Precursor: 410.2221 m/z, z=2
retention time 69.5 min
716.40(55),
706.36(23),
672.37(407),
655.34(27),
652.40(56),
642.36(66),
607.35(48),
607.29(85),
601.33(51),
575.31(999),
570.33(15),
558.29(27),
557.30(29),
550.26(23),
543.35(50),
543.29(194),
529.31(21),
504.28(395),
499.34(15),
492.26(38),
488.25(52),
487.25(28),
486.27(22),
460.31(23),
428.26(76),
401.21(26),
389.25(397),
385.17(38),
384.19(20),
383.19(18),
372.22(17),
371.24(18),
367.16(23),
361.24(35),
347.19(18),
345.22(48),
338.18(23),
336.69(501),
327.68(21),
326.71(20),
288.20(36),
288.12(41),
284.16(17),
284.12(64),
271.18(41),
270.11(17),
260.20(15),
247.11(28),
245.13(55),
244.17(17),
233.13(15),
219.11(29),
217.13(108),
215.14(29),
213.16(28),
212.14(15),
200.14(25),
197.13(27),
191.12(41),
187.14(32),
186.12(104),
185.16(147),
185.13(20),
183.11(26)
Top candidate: FPADTLR
Est. probability: 99%
Modifications: none | Theoretical neutral mass: 818.4287 Da | Intensity explained: 68% | Bond coverage: 5 of 6 | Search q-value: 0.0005 | Protein: Methionine--tRNA ligase (metG, P59077) | Residues: 363-369 | Organism: Chlorobaculum tepidum
Ions assigned: y5 at 575.31 | y6++ at 336.69 | y6 at 672.37 | y3 at 389.25 | y4 at 504.28 | a2 at 217.13 | internal PAD at 284.12 | b2 at 245.13 | y2-NH3 at 271.18 | internal ADT at 288.12 | internal PADT at 385.17 | y2 at 288.20 | internal TL-CO at 187.14 | internal TL at 215.14 | y5-H2O at 557.30 | y4-NH3 at 487.25 | y5-NH3 at 558.29 | y6-NH3 at 655.34 | internal TL-H2O at 197.13 | parent-H2O++ at 401.21 | y4-H2O at 486.27 | y6-H2O++ at 327.68 | y3-H2O at 371.24 | internal ADT-H2O at 270.11 | y3-NH3 at 372.22

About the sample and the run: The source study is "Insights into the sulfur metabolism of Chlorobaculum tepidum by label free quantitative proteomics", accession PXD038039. Sample species: Chlorobaculum tepidum TLS. Sample details: material: whole cell lysate; time: 40 hours post incubation. The peptides result from digestion with trypsin. Fragmentation by HCD.